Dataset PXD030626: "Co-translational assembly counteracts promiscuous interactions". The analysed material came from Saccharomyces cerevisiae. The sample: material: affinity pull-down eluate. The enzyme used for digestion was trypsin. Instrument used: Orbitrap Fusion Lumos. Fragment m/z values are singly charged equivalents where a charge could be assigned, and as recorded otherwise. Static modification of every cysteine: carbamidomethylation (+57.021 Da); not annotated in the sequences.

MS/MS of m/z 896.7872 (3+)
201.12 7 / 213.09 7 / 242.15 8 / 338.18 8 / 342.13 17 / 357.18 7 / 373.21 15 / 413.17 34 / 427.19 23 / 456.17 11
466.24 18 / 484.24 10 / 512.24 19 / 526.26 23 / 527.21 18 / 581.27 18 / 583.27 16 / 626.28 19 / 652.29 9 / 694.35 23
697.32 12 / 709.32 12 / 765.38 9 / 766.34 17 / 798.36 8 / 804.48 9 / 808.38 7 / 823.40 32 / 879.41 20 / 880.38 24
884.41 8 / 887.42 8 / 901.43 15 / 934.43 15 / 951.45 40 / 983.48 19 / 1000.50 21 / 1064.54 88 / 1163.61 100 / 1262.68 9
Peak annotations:
338.18 y2
466.24 y3
581.27 y4
694.35 y5
823.40 y6
951.45 y7
1064.54 y8
1163.61 y9
1262.68 y10
901.43 b8
1000.50 b9
934.43 y7-NH3
884.41 b8-NH3
983.48 b9-NH3
201.12 internal-LS
242.15 internal-LQ
357.18 internal-IDQ
427.19 internal-PTNN
526.26 internal-PTNNV
Rank 1: LLSNETNEVPTNNVVLQEIDQYR
Match confidence: confident, 99%
Mods: none
Calculated monoisotopic mass: 2687.3402 Da
Backbone bonds with an ion: 11 of 22
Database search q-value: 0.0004
Source protein: Conserved oligomeric Golgi complex subunit 6 (COG6, P53959)
Location: 242-264
Residues whose order the peaks leave open: L1-E8, P10-N13, Y22-R23